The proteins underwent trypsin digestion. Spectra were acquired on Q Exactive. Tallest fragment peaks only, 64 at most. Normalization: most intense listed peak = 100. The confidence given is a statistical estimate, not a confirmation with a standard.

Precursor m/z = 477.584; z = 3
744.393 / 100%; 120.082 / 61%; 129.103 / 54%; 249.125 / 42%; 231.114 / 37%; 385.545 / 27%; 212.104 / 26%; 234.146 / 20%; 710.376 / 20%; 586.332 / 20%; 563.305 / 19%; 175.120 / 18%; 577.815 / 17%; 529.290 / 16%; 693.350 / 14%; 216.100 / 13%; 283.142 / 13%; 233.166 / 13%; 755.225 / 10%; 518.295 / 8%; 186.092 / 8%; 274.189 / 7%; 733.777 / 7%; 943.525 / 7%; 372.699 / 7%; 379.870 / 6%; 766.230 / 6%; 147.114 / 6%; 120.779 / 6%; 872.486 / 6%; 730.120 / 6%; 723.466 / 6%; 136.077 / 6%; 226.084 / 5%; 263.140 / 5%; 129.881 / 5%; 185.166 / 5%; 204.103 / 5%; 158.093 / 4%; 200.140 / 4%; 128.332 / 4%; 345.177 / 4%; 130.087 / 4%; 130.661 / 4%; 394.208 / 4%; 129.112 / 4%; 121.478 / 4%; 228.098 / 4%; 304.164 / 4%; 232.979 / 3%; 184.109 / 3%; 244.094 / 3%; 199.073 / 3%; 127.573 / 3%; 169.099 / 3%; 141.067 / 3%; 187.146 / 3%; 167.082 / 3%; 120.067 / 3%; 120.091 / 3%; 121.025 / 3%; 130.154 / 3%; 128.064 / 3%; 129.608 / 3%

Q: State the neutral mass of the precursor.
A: In daltons, 1429.730, from (m/z − 1.00728) × 3.

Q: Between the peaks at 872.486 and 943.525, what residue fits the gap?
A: The observed gap, 71.039, agrees with the residue mass of alanine (A), 71.037.

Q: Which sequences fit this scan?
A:
- EFPNAKPETLER [99%]

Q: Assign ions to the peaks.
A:
120.082 → F immonium
158.093 → y1-17
175.120 → y1
249.125 → a2
283.142 → PNA internal
304.164 → y2
372.699 → y6^2
385.545 → y10^3
518.295 → y4
529.290 → y9^2
577.815 → y10^2
744.393 → y6
872.486 → y7
943.525 → y8